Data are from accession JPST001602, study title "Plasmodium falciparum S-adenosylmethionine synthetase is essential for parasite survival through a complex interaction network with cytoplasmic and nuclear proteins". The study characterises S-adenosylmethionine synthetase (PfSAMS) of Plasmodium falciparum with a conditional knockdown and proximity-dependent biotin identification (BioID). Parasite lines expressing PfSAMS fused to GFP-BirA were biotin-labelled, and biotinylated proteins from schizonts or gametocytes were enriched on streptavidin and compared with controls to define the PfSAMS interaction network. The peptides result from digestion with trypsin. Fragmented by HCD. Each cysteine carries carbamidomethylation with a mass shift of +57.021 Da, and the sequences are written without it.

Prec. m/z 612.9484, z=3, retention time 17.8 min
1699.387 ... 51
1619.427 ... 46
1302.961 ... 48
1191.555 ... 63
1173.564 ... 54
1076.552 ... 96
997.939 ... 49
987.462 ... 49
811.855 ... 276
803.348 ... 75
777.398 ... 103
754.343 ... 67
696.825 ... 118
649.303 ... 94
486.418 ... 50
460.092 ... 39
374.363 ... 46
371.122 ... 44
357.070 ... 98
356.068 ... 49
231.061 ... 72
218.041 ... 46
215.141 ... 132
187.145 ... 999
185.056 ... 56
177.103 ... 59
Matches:
1. TLDDSNDGELKEQNMK: good
Modified residues: none | Theoretical neutral mass: 1835.8207 Da | Precursor mass error: +1.4 ppm | Matched intensity: 72% | Bond coverage: 6 of 15 | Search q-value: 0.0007 | Observed mass: 1835.823 Da | Residues the ladder does not order: T1-L2, S5-D7, G8-L10, E12-K16
Ions assigned:
1699.387 ... 51 [unknown]
1619.427 ... 46 [unknown]
1302.961 ... 48 [unknown]
1191.555 ... 63 [unknown]
1173.564 ... 54 [y10-18]
1076.552 ... 96 [y9]
997.939 ... 49 [unknown]
987.462 ... 49 [unknown]
811.855 ... 276 [y14(2+)]
803.348 ... 75 [y14-17(2+)]
777.398 ... 103 [y6]
754.343 ... 67 [y13(2+)]
696.825 ... 118 [y12(2+)]
649.303 ... 94 [y5]
486.418 ... 50 [unknown]
460.092 ... 39 [unknown]
374.363 ... 46 [unknown]
371.122 ... 44 [unknown]
357.070 ... 98 [unknown]
356.068 ... 49 [unknown]
231.061 ... 72 [int(DD)]
218.041 ... 46 [unknown]
215.141 ... 132 [b2]
187.145 ... 999 [a2]
185.056 ... 56 [unknown]
177.103 ... 59 [unknown]